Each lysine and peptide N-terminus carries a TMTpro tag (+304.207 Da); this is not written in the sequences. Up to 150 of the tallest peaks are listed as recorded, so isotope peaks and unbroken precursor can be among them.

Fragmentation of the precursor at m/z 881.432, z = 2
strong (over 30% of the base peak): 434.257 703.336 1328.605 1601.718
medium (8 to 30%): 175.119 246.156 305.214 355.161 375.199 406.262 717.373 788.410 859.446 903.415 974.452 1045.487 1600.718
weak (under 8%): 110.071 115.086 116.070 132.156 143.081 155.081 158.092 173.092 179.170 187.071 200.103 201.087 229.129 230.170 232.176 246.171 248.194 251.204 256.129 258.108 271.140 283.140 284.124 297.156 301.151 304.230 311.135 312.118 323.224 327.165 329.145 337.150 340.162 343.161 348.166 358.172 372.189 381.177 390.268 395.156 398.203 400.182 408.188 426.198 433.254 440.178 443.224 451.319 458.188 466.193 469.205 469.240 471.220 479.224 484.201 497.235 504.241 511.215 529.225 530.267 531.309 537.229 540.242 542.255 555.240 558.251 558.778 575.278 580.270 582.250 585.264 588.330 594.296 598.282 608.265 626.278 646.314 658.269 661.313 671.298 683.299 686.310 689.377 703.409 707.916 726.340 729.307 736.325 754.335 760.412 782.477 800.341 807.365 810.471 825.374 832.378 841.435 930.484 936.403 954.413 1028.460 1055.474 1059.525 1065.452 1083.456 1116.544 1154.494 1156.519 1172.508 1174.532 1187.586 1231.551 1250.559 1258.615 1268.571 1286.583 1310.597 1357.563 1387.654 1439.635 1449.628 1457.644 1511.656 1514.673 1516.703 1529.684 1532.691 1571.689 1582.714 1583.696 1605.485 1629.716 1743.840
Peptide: EPGEAAAEGAAEEAR
Posterior probability: 0.99
Elemental formula: C66[13C]7H117N19[15N]2O29
Calculated monoisotopic mass: 1760.8502 Da
From protein: Golgi resident protein GCP60 (Acbd3, Q8BMP6)
Protein's organism: Mus musculus
Order not shown by the fragments: none
Assigned peaks: 115.09 AA-CO internal, 143.08 AA internal, 155.08 PG internal, 158.09 y1-NH3, 173.09 EA-CO internal, 175.12 y1, 187.07 GE internal, 200.10 GAA internal, 201.09 EA internal, 229.13 y2-NH3, 246.16 y2, 258.11 GEA internal, 284.12 PGE internal, 305.21 cleaved tag, 329.15 GEAA internal, 343.16 EAAA internal, 355.16 PGEA internal, 358.17 y3-NH3, 375.20 y3, 406.26 a1, 426.20 PGEAA internal, 434.26 b1, 497.24 PGEAAA internal, 504.24 y4, 531.31 b2, 558.25 y5-NH3, 575.28 y5, 588.33 b3, 646.31 y6, 686.31 y7-NH3, 689.38 a4, 703.34 y7, 717.37 b4, 760.41 a5, 788.41 b5, 832.38 y8, 841.44 b6-H2O, 859.45 b6, 903.42 y9, 930.48 b7, 974.45 y10, 1028.46 y11-NH3, 1045.49 y11, 1059.53 b8, 1116.54 b9, 1156.52 y12-H2O, 1174.53 y12, 1187.59 b10, 1231.55 y13, 1258.62 b11, 1310.60 y14-H2O, 1328.61 y14, 1387.65 b12, 1516.70 b13

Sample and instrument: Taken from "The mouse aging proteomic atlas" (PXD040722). Sample organism: Mus musculus. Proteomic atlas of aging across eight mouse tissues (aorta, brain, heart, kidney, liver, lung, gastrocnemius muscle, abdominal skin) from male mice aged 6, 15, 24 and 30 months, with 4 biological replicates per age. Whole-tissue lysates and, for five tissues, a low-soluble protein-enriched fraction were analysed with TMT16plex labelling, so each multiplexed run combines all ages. Recorded for this sample: strain: C57BL/6J; genotype: wild type; mixed in run: ages 6, 15, 24 and 30 months. Digestion enzyme: trypsin. Instrument | Orbitrap Fusion Lumos.